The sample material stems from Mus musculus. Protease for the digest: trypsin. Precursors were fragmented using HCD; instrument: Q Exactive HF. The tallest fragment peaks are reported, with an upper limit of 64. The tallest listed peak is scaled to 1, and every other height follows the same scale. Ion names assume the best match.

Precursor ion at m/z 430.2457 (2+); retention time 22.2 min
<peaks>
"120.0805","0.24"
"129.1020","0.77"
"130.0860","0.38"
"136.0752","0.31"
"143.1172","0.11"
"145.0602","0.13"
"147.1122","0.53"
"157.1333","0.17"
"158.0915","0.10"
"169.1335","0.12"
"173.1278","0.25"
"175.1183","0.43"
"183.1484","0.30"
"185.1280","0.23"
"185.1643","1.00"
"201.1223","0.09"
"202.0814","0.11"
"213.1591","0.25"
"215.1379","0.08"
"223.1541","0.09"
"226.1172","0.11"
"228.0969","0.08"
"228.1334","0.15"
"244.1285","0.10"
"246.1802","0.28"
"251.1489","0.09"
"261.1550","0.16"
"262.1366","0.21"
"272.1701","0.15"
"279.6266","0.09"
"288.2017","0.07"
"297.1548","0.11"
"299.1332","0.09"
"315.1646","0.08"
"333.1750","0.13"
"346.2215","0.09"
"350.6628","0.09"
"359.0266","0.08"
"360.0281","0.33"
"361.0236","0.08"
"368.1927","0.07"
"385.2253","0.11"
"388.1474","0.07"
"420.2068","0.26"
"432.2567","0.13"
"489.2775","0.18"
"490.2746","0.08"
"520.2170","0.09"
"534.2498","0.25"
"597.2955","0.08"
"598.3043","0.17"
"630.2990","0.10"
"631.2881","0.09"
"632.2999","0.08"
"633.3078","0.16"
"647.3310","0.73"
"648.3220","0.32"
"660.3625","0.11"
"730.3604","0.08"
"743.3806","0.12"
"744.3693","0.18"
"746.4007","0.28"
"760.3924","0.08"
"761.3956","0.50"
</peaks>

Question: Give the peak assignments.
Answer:
m/z 147.1122: y1 +K
m/z 262.1366: y2 +D
m/z 333.1750: y3 +A
m/z 420.2068: y4 +S
m/z 534.2498: y5 +N
m/z 647.3310: y6 +L
m/z 746.4007: y7 +V
m/z 213.1591: b2 +IV
m/z 129.1020: y1-H2O
m/z 130.0860: y1-NH3
m/z 244.1285: y2-H2O
m/z 315.1646: y3-H2O
m/z 185.1643: a2
m/z 388.1474: internal NSAD

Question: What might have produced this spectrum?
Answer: IVLNSADK (firm)